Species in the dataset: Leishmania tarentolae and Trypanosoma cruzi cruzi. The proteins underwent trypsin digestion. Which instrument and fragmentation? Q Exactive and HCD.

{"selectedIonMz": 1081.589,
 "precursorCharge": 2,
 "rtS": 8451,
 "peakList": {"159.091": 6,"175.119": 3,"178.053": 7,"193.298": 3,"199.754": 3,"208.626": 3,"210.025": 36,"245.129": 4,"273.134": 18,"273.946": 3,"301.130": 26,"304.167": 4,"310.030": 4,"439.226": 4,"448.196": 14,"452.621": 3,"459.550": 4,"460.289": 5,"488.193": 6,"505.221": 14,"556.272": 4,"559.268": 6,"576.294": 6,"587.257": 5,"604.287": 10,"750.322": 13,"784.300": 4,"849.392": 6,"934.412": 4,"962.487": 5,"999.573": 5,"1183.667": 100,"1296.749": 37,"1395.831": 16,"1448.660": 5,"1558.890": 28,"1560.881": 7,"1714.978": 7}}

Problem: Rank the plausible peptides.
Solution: NWFGVYVLPSPTIVESVVR (prob. 99%)

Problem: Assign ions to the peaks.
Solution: y1 175.119; y4 460.289; y9 999.573; y11 1183.667; y12 1296.749; y13 1395.831; y14 1558.890; y16 1714.978; b2 301.130; b3 448.196; b4 505.221; b5 604.287; b4-NH3 488.193; b5-NH3 587.257; b6-NH3 750.322; b7-NH3 849.392; b8-NH3 962.487; a2 273.134; a5 576.294; internal FGV 304.167; Imm-W 159.091

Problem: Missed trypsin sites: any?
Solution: Missed cleavages: none.

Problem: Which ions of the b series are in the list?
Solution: b2, b3, b4 and b5.

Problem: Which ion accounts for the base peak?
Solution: The signal at m/z 1183.667 is annotated y11: the last 11 residues (PSPTIVESVVR), charge 1+.

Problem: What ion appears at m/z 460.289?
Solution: mz=460.289; ion=y4; description=the last 4 residues (SVVR), charge 1+